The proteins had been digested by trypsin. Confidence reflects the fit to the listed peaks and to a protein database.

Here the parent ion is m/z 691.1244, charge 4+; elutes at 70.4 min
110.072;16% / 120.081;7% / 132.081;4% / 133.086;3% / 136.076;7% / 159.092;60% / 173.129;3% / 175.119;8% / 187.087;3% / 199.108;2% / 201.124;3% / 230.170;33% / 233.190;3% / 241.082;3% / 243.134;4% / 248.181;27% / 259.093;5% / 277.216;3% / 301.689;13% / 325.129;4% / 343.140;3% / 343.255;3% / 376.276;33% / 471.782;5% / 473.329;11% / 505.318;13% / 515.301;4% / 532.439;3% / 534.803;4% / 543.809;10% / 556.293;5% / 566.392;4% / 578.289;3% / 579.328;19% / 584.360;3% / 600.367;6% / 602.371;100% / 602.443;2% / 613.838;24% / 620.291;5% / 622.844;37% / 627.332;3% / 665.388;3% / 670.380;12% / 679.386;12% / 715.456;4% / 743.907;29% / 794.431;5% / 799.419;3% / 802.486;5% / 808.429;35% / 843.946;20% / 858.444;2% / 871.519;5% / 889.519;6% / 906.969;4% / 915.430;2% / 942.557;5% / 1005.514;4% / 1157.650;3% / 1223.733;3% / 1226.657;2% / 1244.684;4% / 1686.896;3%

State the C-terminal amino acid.
Lysine [K].

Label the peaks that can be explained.
mz,ion
376.28,y(1)
505.32,y(2)
602.37,y(3)
301.69,y(3)++
715.46,y(4)
802.49,y(5)
889.52,y(6)
600.37,b(3)
871.52,b(6)
942.56,b(7)
471.78,b(7)++
515.30,b(8)++
543.81,b(9)++
1157.65,b(10)
579.33,b(10)++
1244.68,b(11)
622.84,b(11)++
679.39,b(12)++
743.91,b(13)++
808.43,b(14)++
1686.90,b(15)
843.95,b(15)++
584.36,y(3)-H2O
858.44,y(14)-NH3++
534.80,b(9)-H2O++
613.84,b(11)-H2O++
670.38,b(12)-H2O++
799.42,b(14)-H2O++
173.13,int SL-CO
201.12,int SL
241.08,int EE-H2O
243.13,int LE
259.09,int EE
159.09,immonium W
230.17,whole tag

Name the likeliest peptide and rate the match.
[+229.1629]-RVDTAVASGASLEEAWSSIPEK[+229.1629] [0.99]